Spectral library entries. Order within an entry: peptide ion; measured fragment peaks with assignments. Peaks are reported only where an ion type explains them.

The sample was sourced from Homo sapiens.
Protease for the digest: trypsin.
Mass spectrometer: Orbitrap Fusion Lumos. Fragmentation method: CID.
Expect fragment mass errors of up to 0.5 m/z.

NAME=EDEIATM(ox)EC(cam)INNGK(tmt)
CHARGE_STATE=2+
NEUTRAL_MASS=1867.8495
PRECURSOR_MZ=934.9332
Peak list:
mz:376.24 int:11 [y1]
mz:433.26 int:33 [y2]
mz:469.21 int:11 [b4-H2O]
mz:540.18 int:9 [b5-H2O]
mz:547.34 int:27 [y3]
mz:641.22 int:15 [b6-H2O]
mz:644.29 int:18 [y4-NH3]
mz:647.22 int:8 [y9-H2O^2+]
mz:656.19 int:18 [y9^2+]
mz:661.30 int:100 [y4]
mz:691.74 int:42 [y10^2+]
mz:748.33 int:23 [y11^2+]
mz:757.32 int:8 [y5-NH3]
mz:774.41 int:25 [y5]
mz:788.29 int:9 [b7-H2O]
mz:806.32 int:12 [b7]
mz:1063.45 int:60 [y7]
mz:1077.28 int:8 [b9-H2O]
mz:1190.39 int:10 [b10-H2O]
mz:1208.37 int:32 [b10]
mz:1210.55 int:53 [y8]
mz:1311.53 int:76 [y9]
mz:1322.51 int:10 [b11]
mz:1365.68 int:9 [y10-NH3]
mz:1382.61 int:60 [y10]
mz:1436.48 int:18 [b12]
mz:1493.49 int:11 [b13]
$$$$
Reliability: confident

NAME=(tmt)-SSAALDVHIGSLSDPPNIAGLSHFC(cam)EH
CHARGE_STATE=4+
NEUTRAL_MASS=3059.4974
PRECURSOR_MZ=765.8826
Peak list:
mz:505.68 int:25 [b8^2+]
mz:562.52 int:25 [b9^2+]
mz:591.05 int:8 [b10^2+]
mz:691.32 int:9 [y12^2+ or b12^2+]
mz:734.59 int:7 [b13^2+]
mz:740.12 int:100 [y13^2+]
mz:774.44 int:26 [b6]
mz:775.37 int:13 [b6 M+1]
mz:792.15 int:55 [b14^2+]
mz:816.28 int:6 [y6]
mz:840.73 int:8 [b15^2+ or y15^2+]
mz:873.48 int:18 [b7]
mz:874.47 int:11 [b7 M+1]
mz:969.72 int:27 [y18^2+]
mz:986.38 int:7 [y8]
mz:1026.30 int:11 [y19^2+]
mz:1057.47 int:6 [y9]
$$$$
Reliability: confident

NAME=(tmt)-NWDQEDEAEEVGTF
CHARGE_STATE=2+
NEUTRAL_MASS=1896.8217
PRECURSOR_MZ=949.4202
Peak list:
mz:306.12 int:14 [y3-H2O]
mz:405.23 int:14 [y4-H2O]
mz:423.16 int:10 [y4]
mz:534.17 int:9 [y5-H2O]
mz:645.36 int:13 [b3]
mz:681.24 int:12 [y6]
mz:752.32 int:14 [y7]
mz:773.45 int:11 [b4]
mz:885.42 int:23 [b5-NH3]
mz:902.37 int:21 [b5]
mz:940.42 int:100 [precursor-H2O^2+]
mz:996.48 int:14 [y9]
mz:1017.56 int:12 [b6]
mz:1146.52 int:55 [b7]
mz:1217.45 int:56 [b8]
mz:1346.57 int:57 [b9]
mz:1475.55 int:80 [b10]
mz:1574.67 int:86 [b11]
mz:1631.64 int:14 [b12]
$$$$
Reliability: confident

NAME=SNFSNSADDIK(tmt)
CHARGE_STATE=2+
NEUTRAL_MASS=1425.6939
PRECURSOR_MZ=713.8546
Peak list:
mz:349.10 int:10 [b3]
mz:376.28 int:100 [y1]
mz:436.24 int:5 [b4]
mz:489.33 int:42 [y2]
mz:532.20 int:9 [b5-H2O]
mz:539.72 int:5 [y8^2+]
mz:550.15 int:6 [b5]
mz:604.49 int:42 [y3]
mz:613.28 int:41 [y9^2+]
mz:619.22 int:6 [b6-H2O]
mz:620.21 int:9 [b6-NH3]
mz:637.29 int:13 [b6]
mz:690.24 int:6 [b7-H2O]
mz:691.26 int:13 [b7-NH3]
mz:705.03 int:55 [precursor-H2O^2+]
mz:719.39 int:23 [y4]
mz:790.41 int:41 [y5]
mz:823.27 int:8 [b8]
mz:877.49 int:37 [y6]
mz:921.26 int:5 [b9-NH3]
mz:938.29 int:12 [b9]
mz:991.45 int:25 [y7]
mz:1033.35 int:14 [b10-H2O]
mz:1034.34 int:25 [b10-NH3]
mz:1051.34 int:34 [b10]
mz:1061.48 int:4 [y8-NH3]
mz:1078.52 int:31 [y8]
$$$$
Reliability: confident

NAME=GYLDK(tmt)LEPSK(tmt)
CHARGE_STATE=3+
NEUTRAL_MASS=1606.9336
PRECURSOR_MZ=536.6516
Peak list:
mz:280.68 int:22 [y3^2+]
mz:376.25 int:9 [y1]
mz:403.76 int:2 [b5^2+]
mz:460.26 int:11 [b6^2+]
mz:463.22 int:6 [y2]
mz:515.83 int:14 [b7-H2O^2+]
mz:524.87 int:100 [b7^2+]
mz:560.32 int:74 [y3]
mz:561.32 int:6 [y3 M+1]
mz:616.95 int:6 [b9^2+]
mz:689.41 int:7 [y4]
mz:806.50 int:2 [b5]
mz:919.44 int:2 [b6]
mz:1048.57 int:9 [b7]
$$$$
Reliability: confident